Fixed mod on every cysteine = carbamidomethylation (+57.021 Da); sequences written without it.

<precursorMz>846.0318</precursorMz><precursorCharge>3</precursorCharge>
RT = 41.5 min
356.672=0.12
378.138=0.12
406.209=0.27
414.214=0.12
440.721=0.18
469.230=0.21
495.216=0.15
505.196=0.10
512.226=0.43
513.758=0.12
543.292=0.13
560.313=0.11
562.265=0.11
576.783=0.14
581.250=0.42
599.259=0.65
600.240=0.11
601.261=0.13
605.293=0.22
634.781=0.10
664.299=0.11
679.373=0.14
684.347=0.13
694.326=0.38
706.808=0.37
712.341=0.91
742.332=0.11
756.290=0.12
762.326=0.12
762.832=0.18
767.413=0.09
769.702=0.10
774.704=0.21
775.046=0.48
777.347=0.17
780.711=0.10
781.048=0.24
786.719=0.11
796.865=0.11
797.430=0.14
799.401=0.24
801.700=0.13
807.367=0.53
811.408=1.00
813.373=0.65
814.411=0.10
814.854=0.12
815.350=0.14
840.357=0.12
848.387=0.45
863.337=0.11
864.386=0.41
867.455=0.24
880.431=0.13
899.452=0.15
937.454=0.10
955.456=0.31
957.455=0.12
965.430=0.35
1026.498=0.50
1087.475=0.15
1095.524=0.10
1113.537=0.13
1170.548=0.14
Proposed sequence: HGSMVSLVSGASGYS[Phospho]ATSTSS[Phospho]FKK [30%]; HGSMVSLVSGASGY[Phospho]SATSTSS[Phospho]FKK [20%]; HGSMVSLVSGASGYS[Phospho]ATSTS[Phospho]SFKK [15%]; HGSMVSLVSGASGY[Phospho]SATSTS[Phospho]SFKK [10%]; anything else [25%]
The fragments leave the site open.
Neutral mass: 2535.074 Da
Peak annotations, taking the likeliest candidate: 356.672 b7^2, 406.209 b8^2, 440.721 b9-18^2, 469.230 b10-18^2, 512.226 b5, 513.758 b11^2, 576.783 b13-18^2, 581.250 b6-18, 599.259 b6, 634.781 y11-98^2, 679.373 y6-98, 684.347 a7, 694.326 b7-18, 706.808 y13-98^2, 712.341 b7, 742.332 y14-98^2, 777.347 y6, 811.408 b8, 813.373 precursor-98^3, 840.357 precursor-17^3, 863.337 y16^2, 864.386 y7, 867.455 y8-98, 880.431 b9-18, 937.454 b10-18, 955.456 b10, 965.430 y8, 1026.498 b11, 1095.524 b12-18, 1113.537 b12, 1170.548 b13

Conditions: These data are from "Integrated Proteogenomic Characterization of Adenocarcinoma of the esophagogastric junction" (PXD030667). The sample originates from Homo sapiens. Digest: trypsin. Acquisition was done on autoflex.